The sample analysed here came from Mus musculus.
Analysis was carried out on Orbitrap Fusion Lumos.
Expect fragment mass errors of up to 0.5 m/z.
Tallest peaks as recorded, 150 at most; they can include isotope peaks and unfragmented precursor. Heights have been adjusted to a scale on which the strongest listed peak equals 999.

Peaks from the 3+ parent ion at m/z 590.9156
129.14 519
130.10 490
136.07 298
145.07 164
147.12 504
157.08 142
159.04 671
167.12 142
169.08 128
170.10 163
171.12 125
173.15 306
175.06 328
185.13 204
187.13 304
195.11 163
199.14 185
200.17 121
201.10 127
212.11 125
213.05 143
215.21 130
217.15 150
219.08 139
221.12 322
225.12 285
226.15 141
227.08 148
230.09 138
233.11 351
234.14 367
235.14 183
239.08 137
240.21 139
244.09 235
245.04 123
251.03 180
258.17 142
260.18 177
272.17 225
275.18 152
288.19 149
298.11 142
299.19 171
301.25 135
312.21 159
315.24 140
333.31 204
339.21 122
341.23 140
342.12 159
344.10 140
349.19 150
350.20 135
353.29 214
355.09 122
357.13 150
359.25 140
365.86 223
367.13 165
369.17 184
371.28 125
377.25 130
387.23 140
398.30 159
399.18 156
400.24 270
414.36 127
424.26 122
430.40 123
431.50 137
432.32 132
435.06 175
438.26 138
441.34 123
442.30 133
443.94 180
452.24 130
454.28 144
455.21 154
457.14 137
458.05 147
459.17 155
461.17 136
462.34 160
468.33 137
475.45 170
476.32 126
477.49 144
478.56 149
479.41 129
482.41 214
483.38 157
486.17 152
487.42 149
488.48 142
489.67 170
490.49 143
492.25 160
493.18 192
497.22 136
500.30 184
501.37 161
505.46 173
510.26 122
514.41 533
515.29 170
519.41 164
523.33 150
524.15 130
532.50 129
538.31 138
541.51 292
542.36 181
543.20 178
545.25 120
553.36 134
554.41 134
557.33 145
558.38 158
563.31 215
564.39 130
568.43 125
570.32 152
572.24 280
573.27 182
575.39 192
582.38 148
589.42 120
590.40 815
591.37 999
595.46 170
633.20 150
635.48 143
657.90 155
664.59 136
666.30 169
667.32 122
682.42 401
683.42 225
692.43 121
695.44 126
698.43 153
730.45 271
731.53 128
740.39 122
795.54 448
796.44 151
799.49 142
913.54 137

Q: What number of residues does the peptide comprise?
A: 17 residues long.

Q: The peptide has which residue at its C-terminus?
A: It is lysine (K).

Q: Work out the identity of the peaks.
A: immonium W at 159.04, y1-H2O at 129.14, y1 at 147.12, y2 at 234.14, b2 at 173.15, y7 at 730.45, y3 at 333.31, b3 at 359.25, y7 isotope at 731.53

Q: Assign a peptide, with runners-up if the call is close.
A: ATWGDGGDNS[Phospho]PSNVVSK (confidence 98%)

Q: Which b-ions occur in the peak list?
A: b2 and b3.

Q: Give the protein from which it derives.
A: Synaptosomal-associated protein 23 (Snap23, O09044), residues 101 to 117.

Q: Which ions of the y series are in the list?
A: y1, y2, y3 and y7.

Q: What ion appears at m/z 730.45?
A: The peak at m/z 730.45 is y7: the last 7 residues (PSNVVSK), charge 1+.